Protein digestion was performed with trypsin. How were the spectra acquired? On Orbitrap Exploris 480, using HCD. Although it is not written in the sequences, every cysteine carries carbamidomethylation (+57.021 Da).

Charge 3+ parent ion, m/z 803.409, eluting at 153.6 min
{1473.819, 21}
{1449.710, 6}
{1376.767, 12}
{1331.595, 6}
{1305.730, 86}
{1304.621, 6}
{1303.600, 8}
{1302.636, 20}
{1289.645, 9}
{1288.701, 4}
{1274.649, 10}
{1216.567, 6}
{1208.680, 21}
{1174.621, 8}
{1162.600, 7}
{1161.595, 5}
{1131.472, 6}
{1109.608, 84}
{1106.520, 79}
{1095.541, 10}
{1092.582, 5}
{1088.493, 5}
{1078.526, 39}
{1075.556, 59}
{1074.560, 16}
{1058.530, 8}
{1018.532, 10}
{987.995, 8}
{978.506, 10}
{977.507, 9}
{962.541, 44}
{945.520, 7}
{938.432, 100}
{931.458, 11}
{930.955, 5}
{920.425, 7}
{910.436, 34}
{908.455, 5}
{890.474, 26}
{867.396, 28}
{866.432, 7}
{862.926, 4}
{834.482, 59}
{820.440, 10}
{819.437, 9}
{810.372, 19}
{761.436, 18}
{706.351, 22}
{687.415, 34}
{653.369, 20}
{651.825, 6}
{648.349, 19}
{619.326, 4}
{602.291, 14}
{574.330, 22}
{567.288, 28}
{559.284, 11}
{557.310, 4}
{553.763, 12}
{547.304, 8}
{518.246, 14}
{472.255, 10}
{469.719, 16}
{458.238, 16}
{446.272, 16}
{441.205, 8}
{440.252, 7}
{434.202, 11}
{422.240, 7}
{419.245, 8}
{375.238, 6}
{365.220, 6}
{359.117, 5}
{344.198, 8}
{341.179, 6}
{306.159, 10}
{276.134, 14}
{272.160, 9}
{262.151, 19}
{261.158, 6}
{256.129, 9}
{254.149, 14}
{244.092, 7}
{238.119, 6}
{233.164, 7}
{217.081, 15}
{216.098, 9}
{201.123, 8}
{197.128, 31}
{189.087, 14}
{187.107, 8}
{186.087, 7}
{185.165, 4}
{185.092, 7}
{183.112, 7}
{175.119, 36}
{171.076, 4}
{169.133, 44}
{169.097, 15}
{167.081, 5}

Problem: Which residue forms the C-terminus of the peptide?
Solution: R (arginine).

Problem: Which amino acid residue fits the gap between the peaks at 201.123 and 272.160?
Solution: A residue mass of 71.037, that of alanine (A), matches the observed gap of 71.037.

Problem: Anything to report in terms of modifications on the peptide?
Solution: No modification to report.

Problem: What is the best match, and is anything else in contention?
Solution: ISALSVSAFDGADVGQELTQLMR
Match confidence: high

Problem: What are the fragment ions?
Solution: 175.119: y1, 183.112: b2-H2O, 201.123: b2, 244.092: DGA internal, 254.149: b3-H2O, 272.160: b3, 306.159: y2, 359.117: DGAD internal, 419.245: y3, 547.304: y4, 648.349: y5, 761.436: y6, 890.474: y7, 910.436: y17-H2O++, 1018.532: y8, 1058.530: y9-NH3, 1075.556: y9, 1095.541: y21-H2O++, 1174.621: y10, 1289.645: y11

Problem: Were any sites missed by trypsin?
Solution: Zero.

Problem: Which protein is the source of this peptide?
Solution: Uncharacterized protein (Rmet_0862, Q1LQ28), residues 18 to 40.

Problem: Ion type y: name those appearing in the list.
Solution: y1, y2, y3, y4, y5, y6, y7, y8, y9, y10 and y11.